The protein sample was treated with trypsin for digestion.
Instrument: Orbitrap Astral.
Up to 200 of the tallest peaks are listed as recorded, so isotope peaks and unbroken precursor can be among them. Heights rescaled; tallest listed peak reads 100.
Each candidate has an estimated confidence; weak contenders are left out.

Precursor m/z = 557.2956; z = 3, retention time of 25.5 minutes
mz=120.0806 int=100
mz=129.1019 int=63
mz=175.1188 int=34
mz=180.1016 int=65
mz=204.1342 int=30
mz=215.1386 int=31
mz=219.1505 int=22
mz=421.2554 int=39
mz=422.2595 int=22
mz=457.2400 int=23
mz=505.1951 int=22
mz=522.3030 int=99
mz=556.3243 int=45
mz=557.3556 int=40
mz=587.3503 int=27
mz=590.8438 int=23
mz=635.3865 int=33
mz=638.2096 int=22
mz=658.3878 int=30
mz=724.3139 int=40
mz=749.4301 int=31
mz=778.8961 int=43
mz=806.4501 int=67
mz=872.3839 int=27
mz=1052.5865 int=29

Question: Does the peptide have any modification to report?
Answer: Yes, report oxidation on M2.

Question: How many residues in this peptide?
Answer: The peptide has 14 residues.

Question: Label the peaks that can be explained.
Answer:
y1 +R 175.1188
y3 +FV 421.2554
y4 +T 522.3030
y5 +L 635.3865
y6 +N 749.4301
y7 +G 806.4501
y9 +FV 1052.5865
y10++ +K 590.8438
y13++ +M[+15.9949]ND 778.8961
internal LT 215.1386
imm. F 120.0806
y3 isotope 422.2595

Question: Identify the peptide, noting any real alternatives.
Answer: IM[+15.9949]NDKFVGNLTFVR
Reliability: near certain, 99%

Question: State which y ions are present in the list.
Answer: y1, y3, y4, y5, y6, y7, y9, y10 and y13.

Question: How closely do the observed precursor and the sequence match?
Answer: The m/z calculates to 557.2959, so the error is -0.5 ppm.

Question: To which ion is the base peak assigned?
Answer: Peak m/z 120.0806 -> imm. F: the immonium ion of phenylalanine.